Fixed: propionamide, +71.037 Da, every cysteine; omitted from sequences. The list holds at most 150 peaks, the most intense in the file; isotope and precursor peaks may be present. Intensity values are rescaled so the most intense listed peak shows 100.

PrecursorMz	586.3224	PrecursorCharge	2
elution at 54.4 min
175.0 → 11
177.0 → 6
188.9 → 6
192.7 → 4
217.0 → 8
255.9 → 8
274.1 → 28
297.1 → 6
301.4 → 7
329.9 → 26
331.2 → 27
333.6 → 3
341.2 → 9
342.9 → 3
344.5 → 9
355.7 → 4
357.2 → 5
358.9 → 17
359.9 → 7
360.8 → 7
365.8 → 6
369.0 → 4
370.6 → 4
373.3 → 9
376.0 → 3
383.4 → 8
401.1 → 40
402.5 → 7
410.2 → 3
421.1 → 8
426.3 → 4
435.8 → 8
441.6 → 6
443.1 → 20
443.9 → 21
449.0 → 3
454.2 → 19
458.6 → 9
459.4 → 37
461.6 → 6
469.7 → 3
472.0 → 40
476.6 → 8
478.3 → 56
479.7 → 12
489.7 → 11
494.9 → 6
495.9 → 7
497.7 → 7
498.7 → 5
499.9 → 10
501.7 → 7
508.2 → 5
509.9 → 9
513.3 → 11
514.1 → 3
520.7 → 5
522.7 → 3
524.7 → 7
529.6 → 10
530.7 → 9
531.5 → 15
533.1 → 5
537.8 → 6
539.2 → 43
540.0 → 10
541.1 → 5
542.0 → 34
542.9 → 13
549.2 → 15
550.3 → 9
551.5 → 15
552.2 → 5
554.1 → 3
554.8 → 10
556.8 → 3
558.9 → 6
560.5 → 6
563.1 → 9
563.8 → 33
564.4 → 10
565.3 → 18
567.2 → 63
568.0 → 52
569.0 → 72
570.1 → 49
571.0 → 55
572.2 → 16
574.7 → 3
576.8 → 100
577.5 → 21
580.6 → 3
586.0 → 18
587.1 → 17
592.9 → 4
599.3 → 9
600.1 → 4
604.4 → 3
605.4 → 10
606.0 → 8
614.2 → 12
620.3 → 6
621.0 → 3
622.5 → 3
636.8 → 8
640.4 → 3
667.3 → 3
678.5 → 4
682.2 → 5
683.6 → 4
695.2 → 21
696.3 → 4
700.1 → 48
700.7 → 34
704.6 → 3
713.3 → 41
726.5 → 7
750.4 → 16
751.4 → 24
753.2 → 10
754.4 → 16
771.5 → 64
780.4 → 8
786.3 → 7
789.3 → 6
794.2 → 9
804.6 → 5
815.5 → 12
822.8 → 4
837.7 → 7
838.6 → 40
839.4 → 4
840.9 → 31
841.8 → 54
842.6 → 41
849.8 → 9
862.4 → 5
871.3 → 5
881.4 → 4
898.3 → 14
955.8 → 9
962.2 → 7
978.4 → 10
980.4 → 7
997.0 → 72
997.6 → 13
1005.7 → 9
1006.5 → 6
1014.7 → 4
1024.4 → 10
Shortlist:
- TDIAALQQGVR - 99%
Elemental formula: C49H86N16O17
Bonds covered: 7 of 10
Fragment annotation: 175.0: y1+, 274.1: y2+, 331.2: y3+, 459.4: y4+, 700.7: y6+, 771.5: y7+, 955.8: y9+, 478.3: y9++, 217.0: b2+, 401.1: b4+, 472.0: b5+, 713.3: b7+, 898.3: b9+, 997.6: b10+, 754.4: y7-NH3+, 454.2: b5-H2O+, 881.4: b9-NH3+, 980.4: b10-NH3+, 373.3: a4+, 577.5: p-H2O++

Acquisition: Organism: Desulfovibrio falkowii. The sample: strain: G11 (DSM 7057); material: cells; medium: heterotrophic (acetate/H2/CO2/sulphate); time: late exponential phase. Proteolysis: trypsin. Precursors were fragmented using CID; instrument: LTQ Orbitrap. Low-resolution MS/MS; allow 0.5 m/z on fragment masses.